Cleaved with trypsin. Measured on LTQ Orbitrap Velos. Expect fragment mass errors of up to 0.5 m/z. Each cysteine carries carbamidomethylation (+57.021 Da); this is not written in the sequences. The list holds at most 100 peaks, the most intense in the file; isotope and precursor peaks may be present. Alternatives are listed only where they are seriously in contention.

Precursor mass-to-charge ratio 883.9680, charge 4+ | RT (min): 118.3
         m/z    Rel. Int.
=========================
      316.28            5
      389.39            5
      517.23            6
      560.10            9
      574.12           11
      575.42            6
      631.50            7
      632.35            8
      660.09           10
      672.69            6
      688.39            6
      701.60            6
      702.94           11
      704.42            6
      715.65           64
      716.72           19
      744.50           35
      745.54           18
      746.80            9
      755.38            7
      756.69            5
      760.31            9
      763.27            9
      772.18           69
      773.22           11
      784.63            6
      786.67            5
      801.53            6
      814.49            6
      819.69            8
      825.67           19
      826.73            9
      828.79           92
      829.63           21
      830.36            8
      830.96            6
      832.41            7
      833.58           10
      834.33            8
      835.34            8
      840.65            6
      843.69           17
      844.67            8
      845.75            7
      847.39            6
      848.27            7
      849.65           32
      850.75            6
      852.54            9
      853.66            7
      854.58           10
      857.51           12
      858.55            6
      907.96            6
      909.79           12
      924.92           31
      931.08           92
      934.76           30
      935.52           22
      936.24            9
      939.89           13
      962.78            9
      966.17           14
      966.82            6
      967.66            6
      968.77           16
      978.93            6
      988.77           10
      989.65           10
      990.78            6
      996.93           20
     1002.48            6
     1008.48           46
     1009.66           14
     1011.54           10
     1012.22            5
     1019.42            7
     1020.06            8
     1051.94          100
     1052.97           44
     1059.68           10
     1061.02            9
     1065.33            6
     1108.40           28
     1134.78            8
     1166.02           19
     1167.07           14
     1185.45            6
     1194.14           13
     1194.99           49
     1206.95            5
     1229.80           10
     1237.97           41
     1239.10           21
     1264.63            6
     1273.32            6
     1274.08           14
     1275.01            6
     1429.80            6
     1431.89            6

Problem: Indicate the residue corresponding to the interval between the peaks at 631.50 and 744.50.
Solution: The residue mass of leucine or isoleucine (L/I) is 113.08, which matches the gap of 113.00.

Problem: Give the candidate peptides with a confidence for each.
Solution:
1) M[+15.9949]KILELPFASGDLSM[+15.9949]LVLLPDEVSDLERIEK	firm

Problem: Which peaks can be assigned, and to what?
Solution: 316.28 (b5++) | 574.12 (b10++) | 631.50 (b5) | 660.09 (b12++) | 715.65 (y12++) | 744.50 (b6) | 745.54 (b6 isotope) | 772.18 (y13++) | 825.67 (y22+++) | 828.79 (y14++) | 833.58 (b15++) | 934.76 (y16++) | 939.89 (b17++) | 989.65 (y8) | 990.78 (y8 isotope) | 1008.48 (y17++) | 1011.54 (y27+++) | 1051.94 (y18++) | 1059.68 (b9) | 1108.40 (y19++) | 1166.02 (y20++) | 1194.14 (y21++) | 1237.97 (y22++) | 1429.80 (y12) | 1431.89 (b13)

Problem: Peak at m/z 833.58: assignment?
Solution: Assignment for m/z 833.58: b15++, i.e. the first 15 residues (MKILELPFASGDLSM), charge 2+.

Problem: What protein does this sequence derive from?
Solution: Ovalbumin-related protein X (SERPINB14C, P01013), residues 72 to 102 (shared; other genes: 1).